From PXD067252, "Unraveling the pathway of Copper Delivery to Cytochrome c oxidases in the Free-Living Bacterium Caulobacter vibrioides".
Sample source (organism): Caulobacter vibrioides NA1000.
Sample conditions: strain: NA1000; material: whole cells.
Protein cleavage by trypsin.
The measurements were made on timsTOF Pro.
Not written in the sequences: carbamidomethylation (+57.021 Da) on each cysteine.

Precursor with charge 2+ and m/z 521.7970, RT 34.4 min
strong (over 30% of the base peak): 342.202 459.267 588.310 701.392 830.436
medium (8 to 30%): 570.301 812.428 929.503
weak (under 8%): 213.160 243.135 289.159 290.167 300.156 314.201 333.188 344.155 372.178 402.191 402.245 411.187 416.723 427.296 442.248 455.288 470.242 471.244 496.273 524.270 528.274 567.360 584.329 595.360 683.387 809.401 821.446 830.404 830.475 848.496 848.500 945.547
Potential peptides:
1. LVELEGLGGR, probability 99%
Modifications: none
Calculated mass: 1041.5819 Da
Precursor mass error: -2.3 ppm
Backbone bonds with an ion: 7 of 9
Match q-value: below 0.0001
Residues the ladder does not order: G8-R10
Peak labels:
mz,ion
830.436,y8
588.310,y6
701.392,y7
459.267,y5
342.202,b3
812.428,y8-H2O
570.301,y6-H2O
929.503,y9
289.159,y3
243.135,int(EL)
402.245,y4
455.288,b4
300.156,int(LEG)
584.329,b5
372.178,int(ELE)
471.244,int(VELE)
213.160,b2
683.387,y7-H2O